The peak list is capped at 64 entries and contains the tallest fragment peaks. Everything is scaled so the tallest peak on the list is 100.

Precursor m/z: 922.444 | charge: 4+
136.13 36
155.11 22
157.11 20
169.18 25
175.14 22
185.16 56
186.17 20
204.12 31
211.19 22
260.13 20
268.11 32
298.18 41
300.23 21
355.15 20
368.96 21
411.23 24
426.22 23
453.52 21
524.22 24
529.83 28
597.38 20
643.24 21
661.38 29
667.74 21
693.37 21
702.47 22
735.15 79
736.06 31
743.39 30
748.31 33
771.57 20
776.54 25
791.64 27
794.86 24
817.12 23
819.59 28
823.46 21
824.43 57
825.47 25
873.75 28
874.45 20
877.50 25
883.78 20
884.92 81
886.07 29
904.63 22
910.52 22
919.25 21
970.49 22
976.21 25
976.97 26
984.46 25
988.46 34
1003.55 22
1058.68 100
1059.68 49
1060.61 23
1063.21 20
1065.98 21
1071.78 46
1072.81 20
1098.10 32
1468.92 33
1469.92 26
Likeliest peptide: unknown
Neutral mass: 3685.747 Da

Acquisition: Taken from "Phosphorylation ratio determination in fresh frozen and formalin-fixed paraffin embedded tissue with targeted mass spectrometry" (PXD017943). Sample from Homo sapiens. Sample details: material: fresh frozen brain tissue; clinical group: normal brain. Run on Orbitrap Fusion Lumos. The fragment scans are low resolution (about ±0.5 m/z).